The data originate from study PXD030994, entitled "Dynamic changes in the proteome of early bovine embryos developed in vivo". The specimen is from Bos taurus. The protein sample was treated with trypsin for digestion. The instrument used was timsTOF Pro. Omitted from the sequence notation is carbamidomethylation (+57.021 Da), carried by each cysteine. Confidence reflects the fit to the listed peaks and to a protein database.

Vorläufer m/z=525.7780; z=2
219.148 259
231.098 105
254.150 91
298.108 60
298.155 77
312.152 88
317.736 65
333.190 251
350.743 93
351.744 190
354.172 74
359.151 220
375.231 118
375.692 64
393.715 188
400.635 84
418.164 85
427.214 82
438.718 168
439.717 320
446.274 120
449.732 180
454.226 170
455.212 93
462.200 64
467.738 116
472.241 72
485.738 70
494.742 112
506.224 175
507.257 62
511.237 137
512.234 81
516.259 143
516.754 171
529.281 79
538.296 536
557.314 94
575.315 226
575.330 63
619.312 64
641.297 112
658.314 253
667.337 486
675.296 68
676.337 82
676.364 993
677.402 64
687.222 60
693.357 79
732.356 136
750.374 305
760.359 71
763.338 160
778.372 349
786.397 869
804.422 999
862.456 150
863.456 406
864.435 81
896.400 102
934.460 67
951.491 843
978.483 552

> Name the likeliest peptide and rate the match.
VFQTEIWK
ID confidence: 0.90
Alternative assignments: none

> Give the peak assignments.
a2+ 219.148; y2+ 333.190; y3+ 446.274; y7-NH3++ 467.738; internal QTEI 472.241; internal FQTE 506.224; y4+ 575.315; y5+ 676.364; y6+ 804.422; y7-NH3+ 934.460; y7+ 951.491